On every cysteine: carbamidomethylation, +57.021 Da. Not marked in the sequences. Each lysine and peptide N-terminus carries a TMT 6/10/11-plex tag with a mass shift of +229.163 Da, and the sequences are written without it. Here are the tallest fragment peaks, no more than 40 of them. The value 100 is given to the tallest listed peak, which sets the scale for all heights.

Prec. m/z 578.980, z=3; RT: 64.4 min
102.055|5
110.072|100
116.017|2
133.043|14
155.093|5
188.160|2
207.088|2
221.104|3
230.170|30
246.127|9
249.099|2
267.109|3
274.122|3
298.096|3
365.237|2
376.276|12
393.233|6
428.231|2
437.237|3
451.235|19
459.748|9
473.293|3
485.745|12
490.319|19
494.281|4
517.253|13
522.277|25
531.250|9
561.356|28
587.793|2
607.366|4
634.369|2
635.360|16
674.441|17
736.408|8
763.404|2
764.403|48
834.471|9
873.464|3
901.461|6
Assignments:
ion	m/z
y1	376.276
y2	490.319
y3	561.356
y4	674.441
y5	834.471
b1	393.233
b2	522.277
b3	635.360
b4	764.403
b5	901.461
b5^2	451.235
b6^2	531.250
b7^2	587.793
y2-17	473.293
a1	365.237
a2	494.281
a3	607.366
a4	736.408
a5	873.464
internal-CL-28	246.127
internal-EH-18	249.099
internal-EH	267.109
internal-CL	274.122
internal-HC	298.096
immonium E	102.055
immonium H	110.072
immonium C(cam)	133.043
cleaved tag	230.170
Assignment: YEIEHCLANK
Match confidence: 99%
Competing matches: none found
Mods: only the fixed ones | Chemical formula: C71[13C]8H125N17[15N]2O22S | Explained intensity: 88% | Backbone bonds with an ion: 9 of 9 | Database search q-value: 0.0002 | Organism: Bos taurus | Neutral mass: 1733.918 Da | Residues the ladder does not order: none

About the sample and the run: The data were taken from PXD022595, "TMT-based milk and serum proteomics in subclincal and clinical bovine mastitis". Sample from Bos taurus. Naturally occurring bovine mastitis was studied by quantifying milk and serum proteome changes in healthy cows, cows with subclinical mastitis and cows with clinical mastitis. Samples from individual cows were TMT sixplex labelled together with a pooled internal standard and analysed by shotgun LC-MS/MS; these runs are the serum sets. Recorded for this sample: material: serum. The digestion used trypsin. MS used: Q Exactive.